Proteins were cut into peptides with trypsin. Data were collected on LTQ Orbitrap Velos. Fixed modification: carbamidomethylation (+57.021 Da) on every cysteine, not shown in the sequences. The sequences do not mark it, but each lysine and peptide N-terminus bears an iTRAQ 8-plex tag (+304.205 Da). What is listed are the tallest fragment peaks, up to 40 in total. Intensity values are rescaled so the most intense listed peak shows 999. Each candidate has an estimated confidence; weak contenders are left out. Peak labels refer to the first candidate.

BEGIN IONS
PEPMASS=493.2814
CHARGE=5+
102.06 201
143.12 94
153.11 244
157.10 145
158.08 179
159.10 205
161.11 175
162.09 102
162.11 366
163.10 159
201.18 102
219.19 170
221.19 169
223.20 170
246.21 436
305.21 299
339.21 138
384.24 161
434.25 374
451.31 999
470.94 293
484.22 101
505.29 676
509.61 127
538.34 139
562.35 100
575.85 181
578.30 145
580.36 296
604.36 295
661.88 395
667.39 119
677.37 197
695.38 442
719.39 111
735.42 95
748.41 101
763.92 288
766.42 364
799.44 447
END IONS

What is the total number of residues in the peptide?
15 amino acid residues.

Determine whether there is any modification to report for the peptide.
Yes, list deamidation on N13.

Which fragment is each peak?
451.31 (y1 +K), 580.36 (y2 +E), 695.38 (y3 +N(+0.98)), 766.42 (y4 +A), 434.25 (b1 +E), 505.29 (b2 +A), 604.36 (b3 +V), 575.85 (b5^2 +NK), 661.88 (b7^2 +GD), 763.92 (b9^2 +FG), 799.44 (b10^2 +A), 562.35 (y2-H2O), 677.37 (y3-H2O), 748.41 (y4-H2O), 719.39 (internal NKGD), 102.06 (imm E), 305.21 (cleaved tag)

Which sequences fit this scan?
- EAVNKGDFGAVAN(+0.98)EK - 98%

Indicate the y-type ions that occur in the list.
y1, y2, y3 and y4.

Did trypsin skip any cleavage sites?
The peptide has 1, after K5.

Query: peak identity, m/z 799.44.
m/z 799.44 is assigned as b10^2, that is, the first 10 residues (EAVNKGDFGA), charge 2+.